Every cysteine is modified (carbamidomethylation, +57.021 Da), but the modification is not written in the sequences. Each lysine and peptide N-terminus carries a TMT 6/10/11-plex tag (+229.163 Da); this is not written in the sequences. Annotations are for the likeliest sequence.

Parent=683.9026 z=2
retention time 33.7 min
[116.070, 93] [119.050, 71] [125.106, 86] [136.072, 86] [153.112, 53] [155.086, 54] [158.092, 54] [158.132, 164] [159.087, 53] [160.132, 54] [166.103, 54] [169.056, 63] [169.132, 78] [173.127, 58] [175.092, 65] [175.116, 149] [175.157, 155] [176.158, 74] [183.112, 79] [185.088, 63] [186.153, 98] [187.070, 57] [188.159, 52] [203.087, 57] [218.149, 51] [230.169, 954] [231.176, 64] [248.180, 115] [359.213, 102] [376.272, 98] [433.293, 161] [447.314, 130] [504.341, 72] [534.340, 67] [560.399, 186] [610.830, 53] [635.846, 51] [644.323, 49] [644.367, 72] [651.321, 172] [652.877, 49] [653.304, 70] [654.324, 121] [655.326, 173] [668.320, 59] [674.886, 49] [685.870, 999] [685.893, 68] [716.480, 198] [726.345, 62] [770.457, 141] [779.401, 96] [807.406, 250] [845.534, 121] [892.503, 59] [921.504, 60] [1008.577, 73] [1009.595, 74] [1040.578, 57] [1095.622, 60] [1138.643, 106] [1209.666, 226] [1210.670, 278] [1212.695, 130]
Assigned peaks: y1 376.27, y2 447.31, y3 560.40, y5 716.48, y6 845.53, y7 1008.58, b1 359.21, b3 651.32, b5 807.41, precursor-18^2 674.89, whole tag 230.17
Matches:
1. EYEGVLAK | firm, 99%
Chemical formula: C57[13C]8H105N11[15N]2O18
Mass error: -0.2 ppm
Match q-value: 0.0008

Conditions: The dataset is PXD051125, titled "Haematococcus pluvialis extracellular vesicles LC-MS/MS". The study profiles the proteins of extracellular vesicles isolated from the culture medium of the microalga Haematococcus pluvialis at three growth stages (green vegetative motile, green nonmotile, red nonmotile cyst), grown under high light and sodium acetate stress. Two biological replicates per stage were TMT-labelled, pooled, and fractionated by HPLC before LC-MS/MS. Conditions of this sample: organism: Haematococcus pluvialis; material: extracellular vesicles from culture medium; treatment: high light (350 µmol/m2/s) and sodium acetate (45 mM) stress; extract: exosome protein extraction kit, tryptic peptides; method: TMT labelling, HPLC fractionation, LC-MS/MS. For digestion, trypsin was used.